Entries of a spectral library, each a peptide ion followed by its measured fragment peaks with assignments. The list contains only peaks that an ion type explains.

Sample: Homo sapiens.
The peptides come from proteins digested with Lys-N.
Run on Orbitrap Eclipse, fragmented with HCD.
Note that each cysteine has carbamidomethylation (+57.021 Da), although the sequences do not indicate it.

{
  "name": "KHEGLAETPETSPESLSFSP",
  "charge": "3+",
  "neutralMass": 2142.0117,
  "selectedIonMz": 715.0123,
  "MZ": [120.081,185.092,199.108,203.102,207.113,227.102,235.108,296.123,314.135,322.138,328.152,597.292,631.808,636.348,744.849,753.860,754.361,765.382,788.374,797.374,844.913,845.405,848.425,853.915,866.427,888.426,897.429,1262.612,1263.602,1280.616],
  "abundance": [100,7,10,65,12,32,9,16,16,7,8,7,15,12,9,13,17,12,20,19,16,14,11,10,35,27,13,9,12,23],
  "annotation": ["imm F","y2-H2O","int TP","y2","int SF-CO","int PE","int SF","int SPE-H2O","int SPE","int SFS","int ETP","b11^2","b12-H2O^2","b6","b14-H2O^2","b14^2","b14^2 iso1","b7","b15-H2O^2","b15^2","b16-H2O^2","y8-H2O","b8-H2O","b16^2","b8","b17-H2O^2","b17^2","b12-H2O","b12-NH3","b12"]
}
Reliability: 99%

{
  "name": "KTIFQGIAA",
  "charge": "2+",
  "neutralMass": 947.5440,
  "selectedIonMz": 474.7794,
  "MZ": [120.081,161.092,299.169,309.686,446.241,490.300,618.356,657.368,658.352,675.380,760.472,770.450,788.463],
  "abundance": [30,91,9,22,14,12,11,22,13,100,21,14,51],
  "annotation": ["imm F","y2","int QGI","b5^2","int IFQG","b4","b5","b6-H2O","b6-NH3","b6","a7","b7-H2O","b7"]
}
Reliability: 99%

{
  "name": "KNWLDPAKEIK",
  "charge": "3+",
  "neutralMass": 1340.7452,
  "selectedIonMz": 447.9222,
  "MZ": [129.102,130.086,147.113,159.091,226.119,243.145,260.197,297.192,334.209,343.214,371.228,389.238,415.200,426.236,429.219,514.315,517.328,532.772,542.304,588.373,640.312,657.336,685.419,800.451,913.535],
  "abundance": [100,19,16,11,7,8,17,6,7,46,10,6,6,19,7,6,14,6,10,27,19,29,37,12,13],
  "annotation": ["y1-H2O","y1-NH3","y1","imm W","b2-NH3","b2","y2","int PAK","y6-H2O^2","y6^2","y3-H2O","y3","int WLD","int PAKE","b3","a4","y4","b9-H2O^2","b4","y5","b5-NH3","b5","y6","y7","y8"]
}
Reliability: 99%

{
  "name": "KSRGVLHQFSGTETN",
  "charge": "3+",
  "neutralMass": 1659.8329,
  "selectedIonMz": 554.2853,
  "MZ": [133.060,217.082,234.108,389.738,453.767,527.300,528.323,562.306,570.819,590.324,590.820,599.324,640.851,649.851,705.367,705.868,714.369,755.895,764.893,778.465],
  "abundance": [100,18,21,8,27,24,6,8,11,7,13,15,34,16,17,22,38,17,13,27],
  "annotation": ["y1","y2-NH3","y2","b7^2","b8^2","b9^2","b5","b10-NH3^2","b10^2","b11-H2O^2","b11-NH3^2","b11^2","b12-H2O^2","b12^2","b13-H2O^2","b13-NH3^2","b13^2","b14-H2O^2","b14^2","b7"]
}
Reliability: 99%

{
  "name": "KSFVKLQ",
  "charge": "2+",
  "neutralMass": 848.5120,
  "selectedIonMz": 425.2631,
  "MZ": [120.081,130.050,147.076,260.161,334.176,388.255,416.753,445.244,462.270,487.328,634.385,685.434,721.428],
  "abundance": [15,53,77,29,27,79,25,13,39,32,35,18,100],
  "annotation": ["imm F","y1-NH3","y1","y2","int SFV","y3","p-NH3^2","b4-NH3","b4","y4","y5","b6-H2O","y6"]
}
Reliability: 99%